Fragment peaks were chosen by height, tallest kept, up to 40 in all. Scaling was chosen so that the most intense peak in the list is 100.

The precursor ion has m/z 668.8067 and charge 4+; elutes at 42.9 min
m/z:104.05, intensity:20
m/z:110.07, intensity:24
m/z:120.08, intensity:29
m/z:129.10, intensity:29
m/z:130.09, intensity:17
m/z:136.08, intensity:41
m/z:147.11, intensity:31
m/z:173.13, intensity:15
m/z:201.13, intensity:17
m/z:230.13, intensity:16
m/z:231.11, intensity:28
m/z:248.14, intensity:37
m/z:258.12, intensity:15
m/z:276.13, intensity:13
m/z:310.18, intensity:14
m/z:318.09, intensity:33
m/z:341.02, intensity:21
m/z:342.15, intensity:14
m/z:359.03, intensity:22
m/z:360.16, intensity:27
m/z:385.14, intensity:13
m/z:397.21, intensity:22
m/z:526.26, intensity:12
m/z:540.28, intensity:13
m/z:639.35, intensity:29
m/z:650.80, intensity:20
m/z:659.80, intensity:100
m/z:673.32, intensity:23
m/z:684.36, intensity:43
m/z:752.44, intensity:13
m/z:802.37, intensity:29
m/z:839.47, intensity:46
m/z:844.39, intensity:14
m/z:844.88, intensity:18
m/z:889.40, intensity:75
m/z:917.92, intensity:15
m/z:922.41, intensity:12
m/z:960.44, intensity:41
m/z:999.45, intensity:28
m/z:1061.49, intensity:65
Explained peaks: 136.08: imm. Y, 960.44: y8-NH3, 318.09: SDD internal, 147.11: y1, 129.10: y1-H2O, 120.08: imm. F, 999.45: y16(2+), 110.07: imm. H, 104.05: imm. M, 844.88: y14(2+) isotope, 201.13: b2, 130.09: y1-NH3, 173.13: a2, 917.92: y15(2+), 844.39: y14(2+)
Candidates:
  LSDDMIYFSNEKDHHDSAWYAK: 60%
Neutral mass: 2671.198 Da

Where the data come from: The analysed material came from Saccharomyces cerevisiae. Digest: trypsin. For these spectra the fragmentation method was HCD.